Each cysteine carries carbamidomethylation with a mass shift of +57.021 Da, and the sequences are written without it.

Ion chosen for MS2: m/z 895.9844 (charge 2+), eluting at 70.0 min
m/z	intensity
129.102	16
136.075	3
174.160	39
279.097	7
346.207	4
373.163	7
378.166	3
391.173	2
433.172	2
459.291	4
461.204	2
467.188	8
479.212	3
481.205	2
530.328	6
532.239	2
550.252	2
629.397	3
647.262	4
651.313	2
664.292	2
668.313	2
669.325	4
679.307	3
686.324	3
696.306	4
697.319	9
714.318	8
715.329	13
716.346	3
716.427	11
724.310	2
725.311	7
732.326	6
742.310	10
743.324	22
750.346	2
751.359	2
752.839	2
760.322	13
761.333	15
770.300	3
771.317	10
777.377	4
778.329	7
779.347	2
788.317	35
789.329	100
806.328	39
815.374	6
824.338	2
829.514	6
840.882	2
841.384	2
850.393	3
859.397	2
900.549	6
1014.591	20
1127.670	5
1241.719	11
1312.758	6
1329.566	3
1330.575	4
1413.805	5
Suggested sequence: YDVTANINAISVAIQAK
Estimated probability: 99%
Could also be: none
Mods: none
Molecular formula: C79H131N21O26
Mass error: -1.8 ppm
Cleavages seen: 13 of 16
Order taken from the database: Y1-D2, Q15-K17
Ions assigned:
  346.207 y(3)
  459.291 y(4)
  530.328 y(5)
  629.397 y(6)
  716.427 y(7)
  829.514 y(8)
  900.549 y(9)
  1014.591 y(10)
  1127.670 y(11)
  1241.719 y(12)
  1312.758 y(13)
  1413.805 y(14)
  279.097 b(2)
  378.166 b(3)
  479.212 b(4)
  550.252 b(5)
  664.292 b(6)
  777.377 b(7)
  129.102 y(1)-H2O
  461.204 b(4)-H2O
  532.239 b(5)-H2O
  647.262 b(6)-NH3
  136.075 imm. Y

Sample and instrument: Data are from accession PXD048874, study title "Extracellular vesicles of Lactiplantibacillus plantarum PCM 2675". Proteins carried in extracellular vesicles of the probiotic Lactiplantibacillus plantarum PCM 2675 were identified by shotgun proteomics. Vesicles were isolated from cells grown on MRS agar, and two biological replicates were analysed; there is no comparison group in this dataset. The sample: organism: Lactiplantibacillus plantarum; strain: PCM 2675; material: extracellular vesicles; medium: MRS agar. The sample was digested using trypsin. Data acquired on Q Exactive HF.